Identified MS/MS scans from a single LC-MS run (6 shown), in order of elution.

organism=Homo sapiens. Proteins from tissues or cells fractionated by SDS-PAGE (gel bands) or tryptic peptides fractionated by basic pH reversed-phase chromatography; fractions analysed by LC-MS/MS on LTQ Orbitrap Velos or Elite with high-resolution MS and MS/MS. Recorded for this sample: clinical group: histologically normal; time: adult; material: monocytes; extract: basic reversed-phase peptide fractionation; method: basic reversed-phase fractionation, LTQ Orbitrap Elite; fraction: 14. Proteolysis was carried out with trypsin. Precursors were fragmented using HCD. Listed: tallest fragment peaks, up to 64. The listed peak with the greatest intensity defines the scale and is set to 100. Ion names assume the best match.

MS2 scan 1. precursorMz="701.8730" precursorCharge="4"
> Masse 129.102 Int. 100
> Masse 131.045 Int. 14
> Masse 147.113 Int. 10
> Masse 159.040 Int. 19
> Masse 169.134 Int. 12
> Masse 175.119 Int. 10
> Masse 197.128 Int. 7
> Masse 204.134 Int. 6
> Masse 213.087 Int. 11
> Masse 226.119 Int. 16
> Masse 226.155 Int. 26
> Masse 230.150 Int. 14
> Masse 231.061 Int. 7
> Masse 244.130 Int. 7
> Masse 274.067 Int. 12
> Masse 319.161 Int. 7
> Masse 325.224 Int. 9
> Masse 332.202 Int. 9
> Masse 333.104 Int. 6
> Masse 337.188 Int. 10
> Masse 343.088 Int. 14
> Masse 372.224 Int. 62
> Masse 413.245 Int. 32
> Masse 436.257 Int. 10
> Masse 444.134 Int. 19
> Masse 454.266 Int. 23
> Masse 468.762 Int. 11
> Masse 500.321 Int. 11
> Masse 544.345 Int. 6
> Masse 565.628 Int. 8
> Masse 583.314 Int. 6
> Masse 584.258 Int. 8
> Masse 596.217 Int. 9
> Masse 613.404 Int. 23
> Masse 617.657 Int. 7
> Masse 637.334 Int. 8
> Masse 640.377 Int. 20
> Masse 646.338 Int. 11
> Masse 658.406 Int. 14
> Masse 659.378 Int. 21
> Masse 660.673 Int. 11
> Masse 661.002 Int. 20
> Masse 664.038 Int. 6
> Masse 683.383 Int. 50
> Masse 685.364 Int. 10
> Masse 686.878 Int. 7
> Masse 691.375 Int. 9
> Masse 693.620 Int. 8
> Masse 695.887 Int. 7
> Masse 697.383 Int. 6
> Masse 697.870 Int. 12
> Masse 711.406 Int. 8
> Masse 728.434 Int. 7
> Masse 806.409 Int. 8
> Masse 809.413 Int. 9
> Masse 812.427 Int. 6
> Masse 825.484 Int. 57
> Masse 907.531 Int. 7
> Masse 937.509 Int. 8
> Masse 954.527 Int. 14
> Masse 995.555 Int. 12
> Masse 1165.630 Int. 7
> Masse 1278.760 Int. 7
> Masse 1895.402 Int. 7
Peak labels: 129.102 -> y1-H2O+; 131.045 -> a1+; 147.113 -> y1+; 159.040 -> b1+; 274.067 -> b2+; 325.224 -> internal VKP; 333.104 -> a3+; 343.088 -> b3-H2O+; 372.224 -> y3+; 413.245 -> y7++; 444.134 -> b4-H2O+; 454.266 -> internal EVKP; 468.762 -> y8-H2O++; 500.321 -> y4+; 584.258 -> internal PEEEV; 613.404 -> y5+; 617.657 -> b16+++; 660.673 -> b17+++; 664.038 -> y17+++; 711.406 -> y6-NH3+; 728.434 -> y6+; 825.484 -> y7+; 937.509 -> y8-NH3+; 954.527 -> y8+; 995.555 -> y17++; 1278.760 -> y11+
Proposed peptide: [Carbamyl]-DDSTKPKPEEEVKPVKEPDIKPQK
Estimated confidence: fairly confident, 90%
Modifications: carbamylation on the N-terminus
Backbone bonds with an ion: 11 of 23
Taxon: Homo sapiens
Residues whose order the peaks leave open: S3-K7, P8-K13, P14-K16, P22-Q23

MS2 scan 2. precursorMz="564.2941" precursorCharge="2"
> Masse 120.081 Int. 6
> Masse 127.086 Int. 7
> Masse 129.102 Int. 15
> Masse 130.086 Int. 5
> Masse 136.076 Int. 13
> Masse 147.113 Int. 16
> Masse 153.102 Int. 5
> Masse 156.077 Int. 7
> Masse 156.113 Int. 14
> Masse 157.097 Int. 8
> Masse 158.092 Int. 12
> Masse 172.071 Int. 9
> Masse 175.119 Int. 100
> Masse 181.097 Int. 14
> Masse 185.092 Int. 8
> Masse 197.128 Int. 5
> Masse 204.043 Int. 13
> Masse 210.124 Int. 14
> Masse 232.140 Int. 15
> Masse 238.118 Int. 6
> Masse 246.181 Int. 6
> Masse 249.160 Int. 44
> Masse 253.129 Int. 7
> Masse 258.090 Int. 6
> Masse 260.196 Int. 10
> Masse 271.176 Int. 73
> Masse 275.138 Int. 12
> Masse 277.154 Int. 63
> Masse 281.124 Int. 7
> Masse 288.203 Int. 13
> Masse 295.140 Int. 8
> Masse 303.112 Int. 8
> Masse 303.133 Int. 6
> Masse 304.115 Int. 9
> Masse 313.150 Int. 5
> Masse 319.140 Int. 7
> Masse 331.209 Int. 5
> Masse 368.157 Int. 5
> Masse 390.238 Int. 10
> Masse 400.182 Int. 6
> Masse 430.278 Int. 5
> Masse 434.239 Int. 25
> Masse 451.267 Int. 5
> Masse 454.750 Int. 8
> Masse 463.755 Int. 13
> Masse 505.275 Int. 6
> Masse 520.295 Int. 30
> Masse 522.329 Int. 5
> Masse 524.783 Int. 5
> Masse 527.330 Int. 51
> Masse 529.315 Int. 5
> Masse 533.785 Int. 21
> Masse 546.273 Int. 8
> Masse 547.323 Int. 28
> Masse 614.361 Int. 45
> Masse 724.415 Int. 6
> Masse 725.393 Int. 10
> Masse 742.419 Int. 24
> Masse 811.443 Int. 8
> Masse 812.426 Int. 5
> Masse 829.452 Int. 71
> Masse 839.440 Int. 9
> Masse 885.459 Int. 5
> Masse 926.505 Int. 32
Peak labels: 129.102 -> internal VG-CO; 157.097 -> internal VG; 158.092 -> y1-NH3+; 175.119 -> y1+; 185.092 -> internal PS; 197.128 -> internal PV; 232.140 -> y2+; 281.124 -> b3-H2O+; 295.140 -> internal PSQ-H2O; 313.150 -> internal PSQ; 331.209 -> y3+; 368.157 -> b4-H2O+; 400.182 -> internal PSQS; 430.278 -> y4+; 454.750 -> y9-H2O++; 463.755 -> y9++; 505.275 -> y10-H2O++; 527.330 -> y5+; 614.361 -> y6+; 724.415 -> y7-H2O+; 725.393 -> y7-NH3+; 742.419 -> y7+; 811.443 -> y8-H2O+; 812.426 -> y8-NH3+; 829.452 -> y8+; 926.505 -> y9+
Proposed peptide: [Carbamyl]-GTPSQSPVVGR
Estimated confidence: confident, 99%
Modifications: carbamylation on the N-terminus
Backbone bonds with an ion: 9 of 10
Taxon: Homo sapiens
Residues whose order the peaks leave open: G1-T2

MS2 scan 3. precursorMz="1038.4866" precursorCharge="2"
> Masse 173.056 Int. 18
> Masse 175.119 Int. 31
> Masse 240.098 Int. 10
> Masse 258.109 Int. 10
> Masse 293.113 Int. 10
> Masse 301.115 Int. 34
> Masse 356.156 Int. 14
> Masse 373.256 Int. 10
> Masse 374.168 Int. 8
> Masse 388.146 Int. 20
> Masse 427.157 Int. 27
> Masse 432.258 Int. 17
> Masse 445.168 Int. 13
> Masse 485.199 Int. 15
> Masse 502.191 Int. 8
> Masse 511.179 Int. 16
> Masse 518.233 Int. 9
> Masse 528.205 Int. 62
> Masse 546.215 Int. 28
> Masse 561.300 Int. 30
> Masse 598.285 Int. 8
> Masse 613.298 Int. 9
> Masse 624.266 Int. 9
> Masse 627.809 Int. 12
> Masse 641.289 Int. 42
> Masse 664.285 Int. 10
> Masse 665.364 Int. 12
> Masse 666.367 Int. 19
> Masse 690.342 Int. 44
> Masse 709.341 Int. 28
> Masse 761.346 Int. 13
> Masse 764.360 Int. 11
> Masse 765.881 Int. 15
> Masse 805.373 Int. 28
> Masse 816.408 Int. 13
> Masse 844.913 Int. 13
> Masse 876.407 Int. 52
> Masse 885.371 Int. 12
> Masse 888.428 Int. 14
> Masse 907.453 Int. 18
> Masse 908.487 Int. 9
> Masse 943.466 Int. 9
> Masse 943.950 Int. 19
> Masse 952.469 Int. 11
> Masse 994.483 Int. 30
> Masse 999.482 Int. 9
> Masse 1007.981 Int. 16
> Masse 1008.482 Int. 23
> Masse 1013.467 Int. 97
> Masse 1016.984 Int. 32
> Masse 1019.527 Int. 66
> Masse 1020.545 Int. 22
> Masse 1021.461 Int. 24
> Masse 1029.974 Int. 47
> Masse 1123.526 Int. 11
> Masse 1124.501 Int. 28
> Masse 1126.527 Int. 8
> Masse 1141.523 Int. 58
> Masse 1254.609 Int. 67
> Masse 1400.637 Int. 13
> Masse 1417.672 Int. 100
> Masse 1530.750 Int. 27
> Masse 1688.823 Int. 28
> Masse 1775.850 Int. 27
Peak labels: 173.056 -> b1+; 301.115 -> b2+; 374.168 -> internal QSGT; 388.146 -> b3+; 427.157 -> b4-H2O+; 432.258 -> y3+; 445.168 -> b4+; 528.205 -> b5-H2O+; 546.215 -> b5+; 561.300 -> y4+; 627.809 -> y10++; 641.289 -> b6-H2O+; 690.342 -> y5+; 709.341 -> y11++; 765.881 -> y12++; 805.373 -> y6+; 816.408 -> y13++; 844.913 -> y14++; 876.407 -> y7+; 888.428 -> y15++; 943.466 -> y16-H2O++; 943.950 -> y16-NH3++; 952.469 -> y16++; 1013.467 -> y8+; 1029.974 -> parent-NH3++; 1124.501 -> y9-NH3+; 1141.523 -> y9+; 1254.609 -> y10+; 1400.637 -> y11-NH3+; 1417.672 -> y11+; 1530.750 -> y12+; 1688.823 -> y14+; 1775.850 -> y15+
Proposed peptide: [Carbamyl]-EQSGTIYLQHADEEREK
Estimated confidence: confident, 99%
Modifications: carbamylation on the N-terminus
Backbone bonds with an ion: 14 of 16
Taxon: Homo sapiens
Residues whose order the peaks leave open: R15-K17

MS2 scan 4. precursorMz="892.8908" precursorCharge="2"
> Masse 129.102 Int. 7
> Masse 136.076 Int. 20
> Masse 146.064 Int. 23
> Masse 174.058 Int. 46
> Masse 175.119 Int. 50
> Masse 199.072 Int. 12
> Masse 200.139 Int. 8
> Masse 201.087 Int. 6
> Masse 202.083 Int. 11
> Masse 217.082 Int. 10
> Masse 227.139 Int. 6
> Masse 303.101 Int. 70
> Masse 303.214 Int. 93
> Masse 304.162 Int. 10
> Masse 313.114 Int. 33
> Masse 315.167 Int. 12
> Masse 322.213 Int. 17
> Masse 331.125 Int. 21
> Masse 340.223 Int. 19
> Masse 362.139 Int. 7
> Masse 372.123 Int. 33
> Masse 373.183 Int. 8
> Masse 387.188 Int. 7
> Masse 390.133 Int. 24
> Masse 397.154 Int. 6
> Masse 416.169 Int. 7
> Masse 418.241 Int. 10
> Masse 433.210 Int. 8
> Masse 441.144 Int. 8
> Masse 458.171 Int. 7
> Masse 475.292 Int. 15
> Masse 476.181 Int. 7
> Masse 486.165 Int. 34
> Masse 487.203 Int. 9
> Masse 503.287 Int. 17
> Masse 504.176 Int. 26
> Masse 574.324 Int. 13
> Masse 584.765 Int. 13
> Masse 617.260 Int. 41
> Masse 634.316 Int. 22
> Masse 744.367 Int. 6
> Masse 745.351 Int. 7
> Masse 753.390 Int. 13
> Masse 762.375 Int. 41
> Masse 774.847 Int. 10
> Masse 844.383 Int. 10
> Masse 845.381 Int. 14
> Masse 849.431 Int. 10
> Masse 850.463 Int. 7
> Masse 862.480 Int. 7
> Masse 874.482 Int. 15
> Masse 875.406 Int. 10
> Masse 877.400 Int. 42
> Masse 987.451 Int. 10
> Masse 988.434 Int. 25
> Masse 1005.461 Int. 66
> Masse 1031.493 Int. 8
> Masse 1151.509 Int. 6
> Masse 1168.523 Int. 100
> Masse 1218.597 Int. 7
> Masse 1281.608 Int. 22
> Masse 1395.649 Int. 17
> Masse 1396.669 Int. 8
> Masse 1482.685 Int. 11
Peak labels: 136.076 -> Imm-Y; 146.064 -> a1+; 174.058 -> b1+; 175.119 -> y1+; 199.072 -> internal ES-H2O; 202.083 -> internal SN; 217.082 -> internal ES; 303.101 -> b2+; 303.214 -> y2+; 313.114 -> internal ESN-H2O; 315.167 -> internal SNL; 331.125 -> internal ESN; 362.139 -> a3+; 372.123 -> b3-H2O+; 390.133 -> b3+; 418.241 -> y3+; 476.181 -> a4+; 486.165 -> b4-H2O+; 504.176 -> b4+; 584.765 -> y9++; 617.260 -> b5+; 634.316 -> y5+; 744.367 -> y6-H2O+; 745.351 -> y6-NH3+; 762.375 -> y6+; 877.400 -> y7+; 987.451 -> y8-H2O+; 988.434 -> y8-NH3+; 1005.461 -> y8+; 1168.523 -> y9+; 1281.608 -> y10+; 1395.649 -> y11+; 1482.685 -> y12+
Proposed peptide: [Acetyl]-MESNLYQDQSEDKR
Estimated confidence: confident, 99%
Modifications: acetylation on the N-terminus
Backbone bonds with an ion: 12 of 13
Taxon: Homo sapiens
Residues whose order the peaks leave open: S10-E11

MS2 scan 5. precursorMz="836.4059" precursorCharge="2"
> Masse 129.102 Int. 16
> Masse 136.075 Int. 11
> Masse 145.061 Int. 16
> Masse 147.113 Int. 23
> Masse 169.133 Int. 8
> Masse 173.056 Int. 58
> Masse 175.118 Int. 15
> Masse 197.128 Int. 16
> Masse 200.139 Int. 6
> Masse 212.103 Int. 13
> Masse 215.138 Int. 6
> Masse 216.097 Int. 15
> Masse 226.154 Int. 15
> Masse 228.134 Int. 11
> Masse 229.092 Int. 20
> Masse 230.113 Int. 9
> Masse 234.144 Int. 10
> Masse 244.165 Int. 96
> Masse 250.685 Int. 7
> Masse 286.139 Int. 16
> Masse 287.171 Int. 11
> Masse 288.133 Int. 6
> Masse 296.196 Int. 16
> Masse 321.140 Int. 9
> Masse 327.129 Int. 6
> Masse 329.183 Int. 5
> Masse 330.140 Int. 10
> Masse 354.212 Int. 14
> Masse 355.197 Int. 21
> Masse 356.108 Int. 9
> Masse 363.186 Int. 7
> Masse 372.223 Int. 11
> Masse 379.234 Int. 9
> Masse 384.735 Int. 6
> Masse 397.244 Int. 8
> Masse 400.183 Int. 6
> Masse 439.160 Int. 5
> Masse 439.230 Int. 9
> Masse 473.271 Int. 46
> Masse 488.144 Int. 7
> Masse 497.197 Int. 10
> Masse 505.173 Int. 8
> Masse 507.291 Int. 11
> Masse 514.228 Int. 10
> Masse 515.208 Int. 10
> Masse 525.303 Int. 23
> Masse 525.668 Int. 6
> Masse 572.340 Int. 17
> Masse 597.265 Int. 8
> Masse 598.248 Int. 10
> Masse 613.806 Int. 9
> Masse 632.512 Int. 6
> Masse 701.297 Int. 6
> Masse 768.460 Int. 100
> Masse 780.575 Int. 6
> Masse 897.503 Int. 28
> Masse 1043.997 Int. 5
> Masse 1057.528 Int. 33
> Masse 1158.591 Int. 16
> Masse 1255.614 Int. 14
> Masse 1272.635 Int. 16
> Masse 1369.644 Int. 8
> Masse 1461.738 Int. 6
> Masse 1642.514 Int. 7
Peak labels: 129.102 -> y1-H2O+; 145.061 -> a1+; 147.113 -> y1+; 169.133 -> internal PV-CO; 173.056 -> b1+; 197.128 -> internal PV; 200.139 -> internal LN-CO; 212.103 -> internal TQ-H2O; 216.097 -> internal NT; 226.154 -> y2-H2O+; 228.134 -> internal LN; 229.092 -> internal NN; 230.113 -> internal TQ; 244.165 -> y2+; 286.139 -> b2+; 296.196 -> internal PVV; 329.183 -> internal VTQ; 330.140 -> internal NNT; 354.212 -> y3-H2O+; 355.197 -> y3-NH3+; 372.223 -> y3+; 384.735 -> y7++; 397.244 -> internal PVVT; 400.183 -> b3+; 473.271 -> y4+; 497.197 -> b4-NH3+; 505.173 -> internal NTC[Carbamidomethyl]E; 514.228 -> b4+; 525.303 -> internal PVVTQ; 572.340 -> y5+; 597.265 -> b5-H2O+; 598.248 -> b5-NH3+; 768.460 -> y7+; 897.503 -> y8+; 1057.528 -> y9+; 1158.591 -> y10+; 1272.635 -> y11+; 1369.644 -> y12-NH3+
Proposed peptide: [Carbamyl]-ELNNTC[Carbamidomethyl]EPVVTQPK
Estimated confidence: confident, 99%
Modifications: carbamylation on the N-terminus and carbamidomethylation on C6
Backbone bonds with an ion: 12 of 13
Taxon: Homo sapiens
Residues whose order the peaks leave open: P8-V9

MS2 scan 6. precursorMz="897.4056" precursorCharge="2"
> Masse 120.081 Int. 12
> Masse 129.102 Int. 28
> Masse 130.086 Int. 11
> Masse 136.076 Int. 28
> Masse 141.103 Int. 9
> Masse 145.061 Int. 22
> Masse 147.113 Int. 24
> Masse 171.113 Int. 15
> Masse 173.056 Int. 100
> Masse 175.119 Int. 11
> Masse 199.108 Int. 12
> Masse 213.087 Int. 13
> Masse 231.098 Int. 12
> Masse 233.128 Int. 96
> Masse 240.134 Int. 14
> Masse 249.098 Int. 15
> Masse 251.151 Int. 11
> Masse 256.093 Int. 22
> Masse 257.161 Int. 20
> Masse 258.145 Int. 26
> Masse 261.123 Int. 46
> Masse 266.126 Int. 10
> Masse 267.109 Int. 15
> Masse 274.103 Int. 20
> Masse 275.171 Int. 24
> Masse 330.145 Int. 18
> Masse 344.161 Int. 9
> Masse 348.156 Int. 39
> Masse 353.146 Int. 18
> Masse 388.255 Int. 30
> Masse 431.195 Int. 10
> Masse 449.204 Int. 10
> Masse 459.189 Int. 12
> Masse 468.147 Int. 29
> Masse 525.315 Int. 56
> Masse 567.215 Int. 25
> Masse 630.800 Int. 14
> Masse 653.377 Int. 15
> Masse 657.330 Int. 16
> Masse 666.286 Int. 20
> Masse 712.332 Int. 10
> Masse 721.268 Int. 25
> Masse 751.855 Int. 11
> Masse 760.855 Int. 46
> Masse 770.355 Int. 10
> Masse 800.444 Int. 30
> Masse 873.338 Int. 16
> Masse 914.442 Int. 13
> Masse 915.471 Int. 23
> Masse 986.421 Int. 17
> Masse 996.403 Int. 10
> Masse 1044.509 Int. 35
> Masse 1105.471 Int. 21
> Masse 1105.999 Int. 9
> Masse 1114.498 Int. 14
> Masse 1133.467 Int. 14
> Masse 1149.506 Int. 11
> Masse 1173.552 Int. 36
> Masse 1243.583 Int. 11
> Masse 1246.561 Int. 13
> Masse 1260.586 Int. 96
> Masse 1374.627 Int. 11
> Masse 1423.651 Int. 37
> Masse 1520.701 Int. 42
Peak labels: 120.081 -> Imm-F; 129.102 -> y1-H2O+; 130.086 -> y1-NH3+; 136.076 -> Imm-Y; 145.061 -> a1+; 147.113 -> y1+; 171.113 -> internal TP-CO; 173.056 -> b1+; 199.108 -> internal TP; 233.128 -> internal PY-CO; 251.151 -> internal HL; 256.093 -> b2-H2O+; 257.161 -> y2-H2O+; 258.145 -> y2-NH3+; 261.123 -> internal PY; 266.126 -> internal QH; 274.103 -> b2+; 275.171 -> y2+; 330.145 -> internal PYS-H2O; 348.156 -> internal PYS; 353.146 -> b3-H2O+; 388.255 -> y3+; 449.204 -> internal TPYS; 525.315 -> y4+; 630.800 -> y10++; 653.377 -> y5+; 712.332 -> y11++; 721.268 -> internal PYSEED; 751.855 -> y12-H2O++; 760.855 -> y12++; 800.444 -> y6+; 915.471 -> y7+; 1044.509 -> y8+; 1173.552 -> y9+; 1260.586 -> y10+; 1423.651 -> y11+; 1520.701 -> y12+
Proposed peptide: [Carbamyl]-ETPYSEEDFQHLQK
Estimated confidence: confident, 99%
Modifications: carbamylation on the N-terminus
Backbone bonds with an ion: 13 of 13
Taxon: Homo sapiens
Residues whose order the peaks leave open: none